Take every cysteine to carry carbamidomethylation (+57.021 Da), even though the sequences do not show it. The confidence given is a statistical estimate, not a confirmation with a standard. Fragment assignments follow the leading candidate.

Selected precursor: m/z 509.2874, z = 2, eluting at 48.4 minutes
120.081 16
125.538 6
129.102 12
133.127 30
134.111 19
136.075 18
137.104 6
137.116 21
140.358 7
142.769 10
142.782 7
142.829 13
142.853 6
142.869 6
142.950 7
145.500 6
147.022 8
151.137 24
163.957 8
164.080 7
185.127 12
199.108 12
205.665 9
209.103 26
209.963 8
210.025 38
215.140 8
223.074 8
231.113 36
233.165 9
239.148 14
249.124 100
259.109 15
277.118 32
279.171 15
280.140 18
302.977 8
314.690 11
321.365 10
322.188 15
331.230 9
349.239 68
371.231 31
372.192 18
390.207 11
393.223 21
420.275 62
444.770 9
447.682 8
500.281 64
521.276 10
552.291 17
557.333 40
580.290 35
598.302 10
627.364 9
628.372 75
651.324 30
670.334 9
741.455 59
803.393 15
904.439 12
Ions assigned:
151.137 y1 +K[+4.0251]
349.239 y3 +PT
420.275 y4 +A
557.333 y5 +H
279.171 y5++
628.372 y6 +A
314.690 y6++
741.455 y7 +L
371.231 y7++
444.770 y8++ +F
277.118 b2 +EF
390.207 b3 +L
598.302 b5 +AH
133.127 y1-H2O
134.111 y1-NH3
331.230 y3-H2O
259.109 b2-H2O
372.192 b3-H2O
580.290 b5-H2O
651.324 b6-H2O
249.124 a2
500.281 precursor-H2O++
185.127 internal LA
199.108 internal PT
209.103 internal AH
280.140 internal AHA
322.188 internal LAH
393.223 internal LAHA
120.081 imm F
Peptide call: EFLAHAPTK[+4.0251] 0.99
Modifications: a SILAC label on K9
Calculated mass: 1016.5593 Da
Intensity explained: 70%
Source protein: Retinitis pigmentosa 9 protein (RP9, Q8TA86)
Position in protein: 82-90
Order not shown by the fragments: P7-T8

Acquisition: The sample was obtained from Homo sapiens. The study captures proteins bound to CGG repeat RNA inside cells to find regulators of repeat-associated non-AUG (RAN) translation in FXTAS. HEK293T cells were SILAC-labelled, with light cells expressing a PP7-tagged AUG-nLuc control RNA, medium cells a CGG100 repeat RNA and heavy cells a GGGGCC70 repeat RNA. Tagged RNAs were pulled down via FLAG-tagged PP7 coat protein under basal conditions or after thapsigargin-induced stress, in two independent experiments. Recorded for this sample: strain: HEK293T; material: cells; extract: FLAG pull-down of PP7-tagged RNA. The protease used was trypsin. Setup: Orbitrap Fusion, HCD.